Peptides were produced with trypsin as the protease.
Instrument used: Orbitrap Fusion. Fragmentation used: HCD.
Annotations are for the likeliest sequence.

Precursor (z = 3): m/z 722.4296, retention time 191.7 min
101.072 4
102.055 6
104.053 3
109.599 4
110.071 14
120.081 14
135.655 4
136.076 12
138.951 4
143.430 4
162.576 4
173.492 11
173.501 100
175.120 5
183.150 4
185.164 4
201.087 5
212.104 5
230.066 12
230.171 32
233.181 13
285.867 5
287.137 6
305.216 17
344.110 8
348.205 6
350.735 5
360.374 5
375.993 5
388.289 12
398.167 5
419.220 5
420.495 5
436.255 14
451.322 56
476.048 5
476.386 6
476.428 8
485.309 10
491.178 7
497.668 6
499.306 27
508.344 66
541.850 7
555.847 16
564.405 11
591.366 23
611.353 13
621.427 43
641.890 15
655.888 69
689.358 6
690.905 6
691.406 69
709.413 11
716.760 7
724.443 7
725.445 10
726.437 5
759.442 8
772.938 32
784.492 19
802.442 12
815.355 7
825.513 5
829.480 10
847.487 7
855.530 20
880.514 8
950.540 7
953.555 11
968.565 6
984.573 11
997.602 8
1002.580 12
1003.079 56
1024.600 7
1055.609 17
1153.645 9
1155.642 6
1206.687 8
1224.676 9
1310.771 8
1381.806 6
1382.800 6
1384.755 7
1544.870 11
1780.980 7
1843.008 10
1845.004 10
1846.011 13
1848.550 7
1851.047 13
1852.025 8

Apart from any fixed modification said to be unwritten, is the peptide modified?
Yes: a TMTpro tag on the N-terminus, a TMTpro tag on K2 and a TMTpro tag on K11.

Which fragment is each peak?
451.32,y1 +K(+304.21)
508.34,y2 +G
621.43,y3 +L
784.49,y4 +Y
855.53,y5 +A
984.57,y6 +E
1055.61,y7 +A
436.26,b1 +(+304.21)-M
997.60,b3 +K(+304.21)E
499.31,b3²⁺
555.85,b4²⁺ +I
591.37,b5²⁺ +A
1310.77,b6 +E
655.89,b6²⁺
1381.81,b7 +A
691.41,b7²⁺
1544.87,b8 +Y
772.94,b8²⁺
829.48,b9²⁺ +L
716.76,parent-NH3³⁺
201.09,int(AE)
102.06,immonium E
104.05,immonium M
136.08,immonium Y
305.22,intact tag
1382.80,b7 13C

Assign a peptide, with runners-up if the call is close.
(+304.21)-MK(+304.21)EIAEAYLGK(+304.21)
Certainty: very strong, 99%

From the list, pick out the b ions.
b1, b3, b4, b5, b6, b7, b8 and b9.

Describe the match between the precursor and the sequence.
Against the calculated m/z of 722.4322, the error is -3.6 ppm.

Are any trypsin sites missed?
1 found, after K2.